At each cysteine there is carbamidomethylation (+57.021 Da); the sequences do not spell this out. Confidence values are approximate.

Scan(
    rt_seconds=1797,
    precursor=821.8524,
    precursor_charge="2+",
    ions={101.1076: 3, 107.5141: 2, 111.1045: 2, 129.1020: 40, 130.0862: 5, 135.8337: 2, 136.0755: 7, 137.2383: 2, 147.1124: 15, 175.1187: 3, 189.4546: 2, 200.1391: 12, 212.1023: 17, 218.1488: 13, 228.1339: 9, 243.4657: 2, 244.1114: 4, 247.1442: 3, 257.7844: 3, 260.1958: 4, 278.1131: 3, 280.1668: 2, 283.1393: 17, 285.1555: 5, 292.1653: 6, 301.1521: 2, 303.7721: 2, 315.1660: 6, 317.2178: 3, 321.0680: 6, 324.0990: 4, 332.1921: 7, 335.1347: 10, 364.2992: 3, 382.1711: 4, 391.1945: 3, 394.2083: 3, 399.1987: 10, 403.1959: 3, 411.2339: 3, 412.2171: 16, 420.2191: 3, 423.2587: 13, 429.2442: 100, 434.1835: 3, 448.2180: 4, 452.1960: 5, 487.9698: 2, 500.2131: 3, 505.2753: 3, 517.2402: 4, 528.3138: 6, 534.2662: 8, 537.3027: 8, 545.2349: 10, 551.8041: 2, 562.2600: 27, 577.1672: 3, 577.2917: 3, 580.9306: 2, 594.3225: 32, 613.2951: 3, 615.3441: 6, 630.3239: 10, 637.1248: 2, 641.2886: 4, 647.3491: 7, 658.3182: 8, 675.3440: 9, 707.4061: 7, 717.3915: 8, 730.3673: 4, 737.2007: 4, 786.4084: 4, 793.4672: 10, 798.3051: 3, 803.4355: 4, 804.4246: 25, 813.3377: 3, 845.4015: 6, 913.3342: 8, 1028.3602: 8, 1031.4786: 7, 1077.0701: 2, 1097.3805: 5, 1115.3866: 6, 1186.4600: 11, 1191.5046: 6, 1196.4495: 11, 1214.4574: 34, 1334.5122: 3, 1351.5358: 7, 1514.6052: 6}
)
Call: KYCCWDDSVPNAK
P(correct): 0.99
Modifications: only the fixed ones
Precursor mass error: -0.8 ppm
Intensity explained: 57%
Bond coverage: 12 of 12
Neutral mass: 1641.690 Da
Order not fixed by the main ion series: none
Fragment annotation:
mz,ion
101.1076,a1
129.1020,y1-18
130.0862,y1-17
136.0755,immonium Y
147.1124,y1
200.1391,y2-18
212.1023,int. PN
218.1488,y2
283.1393,int. PNA
292.1653,b2
315.1660,y3-17
321.0680,int. CC
324.0990,int. YC
332.1921,y3
411.2339,y4-18
412.2171,y4-17
429.2442,y4
434.1835,b3-18
452.1960,b3
528.3138,y5
577.1672,int. CWDD
615.3441,y6
730.3673,y7
798.3051,b5
813.3377,p-17^2
845.4015,y8
913.3342,b6
1028.3602,b7
1031.4786,y9
1097.3805,b8-18
1115.3866,b8
1186.4600,a9
1191.5046,y10
1196.4495,b9-18
1214.4574,b9
1334.5122,y11-17
1351.5358,y11
1514.6052,y12

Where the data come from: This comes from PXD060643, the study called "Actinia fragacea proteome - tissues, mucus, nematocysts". Source species: Actinia fragacea. Digestion was done with trypsin. These spectra were measured on Q Exactive HF.